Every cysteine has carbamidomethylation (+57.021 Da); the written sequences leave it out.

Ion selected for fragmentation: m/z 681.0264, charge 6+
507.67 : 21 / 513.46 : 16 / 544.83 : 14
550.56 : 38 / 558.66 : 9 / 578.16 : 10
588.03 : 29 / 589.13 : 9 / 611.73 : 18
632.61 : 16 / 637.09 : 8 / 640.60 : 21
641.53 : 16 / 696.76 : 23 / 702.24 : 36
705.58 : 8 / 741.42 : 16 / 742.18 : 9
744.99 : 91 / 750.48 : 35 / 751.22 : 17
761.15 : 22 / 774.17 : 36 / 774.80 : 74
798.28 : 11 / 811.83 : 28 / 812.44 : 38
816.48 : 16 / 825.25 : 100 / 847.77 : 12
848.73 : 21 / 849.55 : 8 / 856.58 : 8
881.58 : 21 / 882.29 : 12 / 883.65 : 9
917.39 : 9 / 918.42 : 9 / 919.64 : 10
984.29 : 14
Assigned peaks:
856.58 y8
883.65 y16²⁺
750.48 y20³⁺
774.17 y21³⁺
632.61 b10²⁺
761.15 b12²⁺
825.25 b13²⁺
881.58 b14²⁺
741.42 y7-H2O
Assignment: KIHEEEVRELQEQLAQQQVHVEMDVAKPDLTAALR
Probability correct: 90%
Theoretical neutral mass: 4080.1062 Da
Intensity explained: 29%
Protein: Glial fibrillary acidic protein (GFAP, Q28115)
Observed mass: 4080.115 Da
Residues the ladder does not order: K1-L10, Q11-E12, Q16-V19, H20-K27, P28-R35

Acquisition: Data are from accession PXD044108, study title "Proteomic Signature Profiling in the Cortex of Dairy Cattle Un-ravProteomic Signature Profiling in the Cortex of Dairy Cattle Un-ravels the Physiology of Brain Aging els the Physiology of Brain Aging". The sample comes from Bos taurus. Protease for the digest: trypsin. The instrument in this experiment was LTQ Orbitrap; ions were fragmented by CID. Fragment masses are of low resolution, good to about 0.5 m/z.